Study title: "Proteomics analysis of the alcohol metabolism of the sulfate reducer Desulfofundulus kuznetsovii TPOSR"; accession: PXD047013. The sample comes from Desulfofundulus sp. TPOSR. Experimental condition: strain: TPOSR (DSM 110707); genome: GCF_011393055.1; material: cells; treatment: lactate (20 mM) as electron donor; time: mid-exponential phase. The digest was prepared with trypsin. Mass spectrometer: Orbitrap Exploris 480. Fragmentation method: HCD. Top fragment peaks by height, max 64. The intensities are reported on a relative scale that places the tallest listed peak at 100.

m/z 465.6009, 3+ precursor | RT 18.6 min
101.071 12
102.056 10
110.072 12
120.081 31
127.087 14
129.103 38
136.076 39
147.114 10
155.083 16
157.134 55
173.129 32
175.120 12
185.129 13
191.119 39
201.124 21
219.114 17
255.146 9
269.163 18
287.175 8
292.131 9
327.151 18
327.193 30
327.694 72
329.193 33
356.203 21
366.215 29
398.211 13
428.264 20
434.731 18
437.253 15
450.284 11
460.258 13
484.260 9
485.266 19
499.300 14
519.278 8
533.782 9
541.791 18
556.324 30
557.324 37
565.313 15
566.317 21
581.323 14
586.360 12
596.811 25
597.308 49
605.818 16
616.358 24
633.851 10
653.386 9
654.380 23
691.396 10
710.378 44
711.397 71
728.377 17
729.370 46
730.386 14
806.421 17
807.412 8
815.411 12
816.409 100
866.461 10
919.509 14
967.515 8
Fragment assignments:
* 147.114 = y1 +K
* 450.284 = y3 +FR
* 581.323 = y4 +M
* 710.378 = y5 +E
* 866.461 = y7 +GV
* 967.515 = y8 +T
* 484.260 = y8++
* 533.782 = y9++ +V
* 633.851 = y11++ +TV
* 586.360 = b6
* 129.103 = y1-H2O
* 102.056 = E immonium
* 120.081 = F immonium
Proposed sequence: KTVVTGVEMFRK
Estimated probability: 90%
Chemical formula: C62H107N17O17S; Precursor mass error: +4.1 ppm; Explained intensity: 15%; Backbone bonds with an ion: 9 of 11; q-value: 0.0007